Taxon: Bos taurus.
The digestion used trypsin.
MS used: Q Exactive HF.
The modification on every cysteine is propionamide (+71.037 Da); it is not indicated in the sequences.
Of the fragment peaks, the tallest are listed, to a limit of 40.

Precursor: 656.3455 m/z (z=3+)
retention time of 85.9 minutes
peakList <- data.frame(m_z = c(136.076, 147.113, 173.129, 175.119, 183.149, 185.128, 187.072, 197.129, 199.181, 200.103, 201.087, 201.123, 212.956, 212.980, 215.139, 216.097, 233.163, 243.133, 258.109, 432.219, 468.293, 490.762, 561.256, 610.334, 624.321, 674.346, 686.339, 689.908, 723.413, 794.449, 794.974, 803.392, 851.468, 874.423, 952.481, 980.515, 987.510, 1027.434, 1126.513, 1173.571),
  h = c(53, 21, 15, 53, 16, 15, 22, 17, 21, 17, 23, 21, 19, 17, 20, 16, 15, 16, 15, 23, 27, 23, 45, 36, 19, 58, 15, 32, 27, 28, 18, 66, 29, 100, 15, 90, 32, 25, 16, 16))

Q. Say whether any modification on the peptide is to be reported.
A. No, there is none to report.

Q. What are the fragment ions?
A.
ion	m/z
y1	175.119
internal-LA	185.128
internal-AD	187.072
internal-AE	201.087
internal-EL-CO	215.139
internal-EL	243.133
internal-EQ	258.109
y3	432.219
b10 2+	490.762
y4	561.256
b6	610.334
y5	674.346
b7	723.413
b8	794.449
y6	803.392
b9	851.468
y7	874.423
b10	980.515
y8	987.510
y10	1173.571

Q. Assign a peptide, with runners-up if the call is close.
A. LRGPADLAGELAELEQER
Est. probability: 99%